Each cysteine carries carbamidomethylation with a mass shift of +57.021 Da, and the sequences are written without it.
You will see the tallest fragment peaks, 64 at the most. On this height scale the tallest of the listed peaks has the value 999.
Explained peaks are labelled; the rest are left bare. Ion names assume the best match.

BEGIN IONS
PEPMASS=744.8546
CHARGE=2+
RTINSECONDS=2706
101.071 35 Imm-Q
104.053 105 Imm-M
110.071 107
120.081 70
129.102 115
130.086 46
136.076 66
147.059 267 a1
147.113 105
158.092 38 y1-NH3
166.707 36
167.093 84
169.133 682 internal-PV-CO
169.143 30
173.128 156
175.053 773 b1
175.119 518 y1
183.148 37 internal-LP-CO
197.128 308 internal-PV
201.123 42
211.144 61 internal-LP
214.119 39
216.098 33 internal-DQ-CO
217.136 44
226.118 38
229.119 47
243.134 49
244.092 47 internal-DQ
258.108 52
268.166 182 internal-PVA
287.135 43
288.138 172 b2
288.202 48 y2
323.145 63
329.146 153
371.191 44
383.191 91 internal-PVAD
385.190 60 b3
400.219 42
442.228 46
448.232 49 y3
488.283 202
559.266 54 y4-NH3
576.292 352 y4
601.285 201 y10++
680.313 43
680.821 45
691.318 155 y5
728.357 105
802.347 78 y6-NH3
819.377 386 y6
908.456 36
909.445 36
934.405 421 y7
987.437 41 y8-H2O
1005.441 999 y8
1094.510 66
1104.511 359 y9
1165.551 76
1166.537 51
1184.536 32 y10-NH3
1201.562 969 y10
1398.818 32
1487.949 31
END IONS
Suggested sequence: [Carbamyl]-MLPVADQDQCIR
Confidence: 99%
Modifications: carbamylation on the N-terminus | Elemental formula: C60H101N19O21S2 | Precursor error: +5.7 ppm | From protein: Haptoglobin (HP, P00738) | Protein positions: 300-311 | Observed mass: 1487.695 Da | Residues whose order the peaks leave open: none

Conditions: Origin (species): Homo sapiens. Fragmented by HCD.